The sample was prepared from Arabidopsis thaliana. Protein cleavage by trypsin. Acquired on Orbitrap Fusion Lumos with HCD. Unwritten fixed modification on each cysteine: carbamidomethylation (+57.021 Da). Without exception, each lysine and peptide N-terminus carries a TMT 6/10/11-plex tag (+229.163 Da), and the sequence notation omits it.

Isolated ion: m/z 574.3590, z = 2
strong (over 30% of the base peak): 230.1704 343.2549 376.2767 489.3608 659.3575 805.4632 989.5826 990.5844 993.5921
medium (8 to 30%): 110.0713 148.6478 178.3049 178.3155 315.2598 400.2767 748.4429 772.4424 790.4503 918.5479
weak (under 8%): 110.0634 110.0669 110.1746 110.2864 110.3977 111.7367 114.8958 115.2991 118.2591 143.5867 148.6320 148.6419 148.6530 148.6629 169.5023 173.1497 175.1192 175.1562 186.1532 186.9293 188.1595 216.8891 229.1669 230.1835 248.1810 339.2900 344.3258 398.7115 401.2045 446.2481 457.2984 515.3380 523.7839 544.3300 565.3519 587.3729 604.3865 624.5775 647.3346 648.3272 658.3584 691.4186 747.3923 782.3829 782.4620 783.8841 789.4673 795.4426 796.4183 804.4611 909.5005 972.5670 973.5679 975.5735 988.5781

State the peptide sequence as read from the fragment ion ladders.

Taking the precursor at m/z 574.3590 with its charge of 2+, we get a neutral mass of 1146.703 Da.

y series from the C-terminal end, starting value H2O + H+ (19.018):
y1 376.2767: +357.2589 = K(+229.16)
y2 489.3608: +113.0841 = L/I
y3 604.3865: +115.0257 = D
y4 691.4186: +87.0321 = S
y5 748.4429: +57.0243 = G
y6 805.4632: +57.0203 = G
Final y -> MH+: 342.25 = L/I with the terminal +229.16

From the N-terminus, the b series, with one proton (1.007) as its origin:
b1 343.2549: +342.2476 = L/I with the terminal +229.16
b2 400.2767: +57.0218 = G
b3 457.2984: +57.0217 = G
b4 544.3300: +87.0316 = S
b5 659.3575: +115.0275 = D
b6 772.4424: +113.0849 = L/I
Mass difference, last b ion to MH+ minus H2O: 357.26 = K(+229.16)

The spectrum is assigned to LGGSDLK, calculated mass 1146.701 Da. The masses do not tell L from I, so that choice is not read from the ladders.

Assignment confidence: almost certain, 99%
Fragment annotation: 376.2767 -> y1, 489.3608 -> y2, 604.3865 -> y3, 691.4186 -> y4, 748.4429 -> y5, 805.4632 -> y6, 343.2549 -> b1, 400.2767 -> b2, 457.2984 -> b3, 544.3300 -> b4, 659.3575 -> b5, 772.4424 -> b6, 315.2598 -> a1, 565.3519 -> precursor-H2O++, 230.1704 -> tag ion